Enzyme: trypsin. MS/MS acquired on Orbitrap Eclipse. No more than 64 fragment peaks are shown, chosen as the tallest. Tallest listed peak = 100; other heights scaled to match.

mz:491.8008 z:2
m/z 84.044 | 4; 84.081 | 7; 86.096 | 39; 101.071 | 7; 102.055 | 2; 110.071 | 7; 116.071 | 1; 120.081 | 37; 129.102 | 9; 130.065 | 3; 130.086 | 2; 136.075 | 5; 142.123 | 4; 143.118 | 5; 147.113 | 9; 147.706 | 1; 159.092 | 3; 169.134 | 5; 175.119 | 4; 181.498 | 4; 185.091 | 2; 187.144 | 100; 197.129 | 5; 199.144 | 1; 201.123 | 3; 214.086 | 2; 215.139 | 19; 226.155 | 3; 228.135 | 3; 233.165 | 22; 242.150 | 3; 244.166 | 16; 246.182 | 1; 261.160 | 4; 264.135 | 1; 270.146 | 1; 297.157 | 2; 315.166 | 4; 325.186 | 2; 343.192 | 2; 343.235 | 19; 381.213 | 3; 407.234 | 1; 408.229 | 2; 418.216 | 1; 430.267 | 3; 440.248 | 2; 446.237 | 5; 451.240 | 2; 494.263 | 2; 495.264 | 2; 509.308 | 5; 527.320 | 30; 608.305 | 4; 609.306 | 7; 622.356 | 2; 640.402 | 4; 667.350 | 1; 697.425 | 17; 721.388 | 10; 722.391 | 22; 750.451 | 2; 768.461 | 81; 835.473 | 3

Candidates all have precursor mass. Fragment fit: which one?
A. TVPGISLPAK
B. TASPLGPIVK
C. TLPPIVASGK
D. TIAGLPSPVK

D, that is, TIAGLPSPVK. Ion matches (b and y): 2 for A, 2 for B, 3 for C and 9 for D.

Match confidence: firm, 99%
Assignments: 187.144 a2 | 768.461 y8 | 86.096 imm L/I | 527.320 y5 | 215.139 b2 | 343.235 y3 | 697.425 y7 | 129.102 y1-H2O | 147.113 y1 | 84.081 imm K-NH3 | 509.308 y5-H2O | 197.129 b2-H2O | 640.402 y6 | 381.213 internal PSPV | 430.267 y4 | 242.150 internal IAG | 130.086 y1-NH3 | 750.451 y8-H2O | 325.186 b4-H2O | 622.356 b7-H2O | 185.091 internal PS | 246.182 y2